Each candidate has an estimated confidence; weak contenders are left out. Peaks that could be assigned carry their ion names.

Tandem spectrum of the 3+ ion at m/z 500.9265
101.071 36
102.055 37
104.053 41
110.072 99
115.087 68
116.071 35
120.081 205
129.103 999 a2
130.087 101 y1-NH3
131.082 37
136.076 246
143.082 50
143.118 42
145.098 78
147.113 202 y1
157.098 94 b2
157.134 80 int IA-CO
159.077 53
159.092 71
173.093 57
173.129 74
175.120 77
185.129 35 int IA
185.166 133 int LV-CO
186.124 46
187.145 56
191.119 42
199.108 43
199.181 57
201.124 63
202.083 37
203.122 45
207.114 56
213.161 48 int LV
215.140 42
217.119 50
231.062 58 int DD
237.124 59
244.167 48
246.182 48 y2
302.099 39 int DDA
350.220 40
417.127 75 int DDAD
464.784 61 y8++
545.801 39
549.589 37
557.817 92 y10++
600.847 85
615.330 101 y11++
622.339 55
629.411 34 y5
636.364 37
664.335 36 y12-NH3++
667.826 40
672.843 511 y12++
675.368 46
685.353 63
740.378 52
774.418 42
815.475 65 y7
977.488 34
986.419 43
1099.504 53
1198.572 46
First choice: GVDDADIADRNLVK, 99%
Formula: C62H105N19O24
Precursor error: -0.2 ppm
Bonds covered: 8 of 13
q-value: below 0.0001
Residues whose order the peaks leave open: G1-V2, A5-D6, A8-D9, R10-L12

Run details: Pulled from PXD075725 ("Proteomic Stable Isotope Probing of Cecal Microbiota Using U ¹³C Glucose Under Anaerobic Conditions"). Sample details: organism: mouse cecal microbiota; treatment: 100% U-13C glucose labelling; medium: deoxygenated M9 medium with 0.3 g/L sodium thioglycolate; setting: anaerobic incubation. Enzyme: trypsin. Mass spectrometer: Orbitrap Fusion Lumos. Fragmentation method: HCD.